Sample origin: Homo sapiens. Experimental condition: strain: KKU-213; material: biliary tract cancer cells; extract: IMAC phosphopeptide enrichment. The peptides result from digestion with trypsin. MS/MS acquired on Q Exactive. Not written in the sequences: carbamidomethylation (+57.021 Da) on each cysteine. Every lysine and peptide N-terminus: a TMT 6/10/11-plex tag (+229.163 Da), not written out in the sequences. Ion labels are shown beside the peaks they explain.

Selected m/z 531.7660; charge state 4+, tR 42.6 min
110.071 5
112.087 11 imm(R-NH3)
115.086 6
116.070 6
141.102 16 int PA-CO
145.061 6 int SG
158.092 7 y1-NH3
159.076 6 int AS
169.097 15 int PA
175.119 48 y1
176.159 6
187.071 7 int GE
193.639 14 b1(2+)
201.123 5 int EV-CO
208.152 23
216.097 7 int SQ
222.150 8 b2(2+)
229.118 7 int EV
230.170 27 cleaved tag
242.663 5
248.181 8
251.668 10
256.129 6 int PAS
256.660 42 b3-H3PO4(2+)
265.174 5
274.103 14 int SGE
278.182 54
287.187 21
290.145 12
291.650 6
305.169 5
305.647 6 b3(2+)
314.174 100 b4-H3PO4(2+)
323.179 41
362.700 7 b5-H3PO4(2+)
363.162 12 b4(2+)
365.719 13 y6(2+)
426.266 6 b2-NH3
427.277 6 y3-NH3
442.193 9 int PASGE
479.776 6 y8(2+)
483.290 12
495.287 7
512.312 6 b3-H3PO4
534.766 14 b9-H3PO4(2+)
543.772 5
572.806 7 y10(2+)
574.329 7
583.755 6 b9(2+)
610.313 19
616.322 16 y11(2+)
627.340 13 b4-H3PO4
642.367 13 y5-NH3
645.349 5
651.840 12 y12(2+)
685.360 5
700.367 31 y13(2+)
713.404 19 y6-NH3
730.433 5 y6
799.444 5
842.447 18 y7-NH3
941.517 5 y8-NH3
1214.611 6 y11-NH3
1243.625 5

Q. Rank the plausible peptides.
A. RGS[Phospho]DPASGEVEASQLRR, probability 0.99

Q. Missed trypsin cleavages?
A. 2, C-terminal to R1 and R16.

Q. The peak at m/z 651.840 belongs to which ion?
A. Assignment for m/z 651.840: y12(2+), i.e. the last 12 residues (ASGEVEASQLRR), charge 2+.

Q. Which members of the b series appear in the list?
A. b1, b2, b3, b4 and b9.